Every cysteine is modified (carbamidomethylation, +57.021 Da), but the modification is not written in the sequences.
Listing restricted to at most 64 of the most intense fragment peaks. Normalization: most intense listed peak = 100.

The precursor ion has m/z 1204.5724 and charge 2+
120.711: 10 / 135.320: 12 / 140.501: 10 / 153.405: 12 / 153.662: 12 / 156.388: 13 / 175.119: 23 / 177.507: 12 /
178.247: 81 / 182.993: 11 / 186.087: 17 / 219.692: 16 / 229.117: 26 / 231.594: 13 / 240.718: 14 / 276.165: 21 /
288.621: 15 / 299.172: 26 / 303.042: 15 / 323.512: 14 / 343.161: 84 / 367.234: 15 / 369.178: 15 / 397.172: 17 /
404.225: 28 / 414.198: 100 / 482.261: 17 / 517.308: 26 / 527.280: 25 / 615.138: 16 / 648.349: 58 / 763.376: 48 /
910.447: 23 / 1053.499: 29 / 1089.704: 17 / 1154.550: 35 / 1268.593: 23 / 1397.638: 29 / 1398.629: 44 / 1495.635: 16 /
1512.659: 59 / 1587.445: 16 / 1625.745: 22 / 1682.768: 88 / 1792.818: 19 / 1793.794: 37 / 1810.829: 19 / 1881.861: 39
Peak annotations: 175.119 = y1, 276.165 = y2, 404.225 = y3, 517.308 = y4, 648.349 = y5, 763.376 = y6, 910.447 = y7, 1053.499 = y8, 1154.550 = y9, 1268.593 = y10, 1397.638 = y11, 1512.659 = y12, 1625.745 = y13, 1682.768 = y14, 1810.829 = y15, 1881.861 = y16, 229.117 = b2, 343.161 = b3, 414.198 = b4, 527.280 = b5, 1495.635 = y12-NH3, 1792.818 = y15-H2O, 1793.794 = y15-NH3, 397.172 = b4-NH3, 186.087 = int. NA, 299.172 = int. LNA
Putative peptide: DLNALAQGLDENTE(me)FDMLQTR (90%)
Formula: C101H162N28O38S; Error: -1.0 ppm; Share of listed intensity explained: 70%; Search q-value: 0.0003; Precursor neutral mass: 2407.130 Da; Residues the ladder does not order: D1-L2

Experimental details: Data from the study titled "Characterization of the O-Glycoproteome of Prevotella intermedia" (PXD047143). The sample was obtained from Prevotella intermedia ATCC 25611 = DSM 20706. The sample: strain: ATCC 25611. The proteins had been digested by trypsin. The spectra were recorded on Orbitrap Fusion Lumos.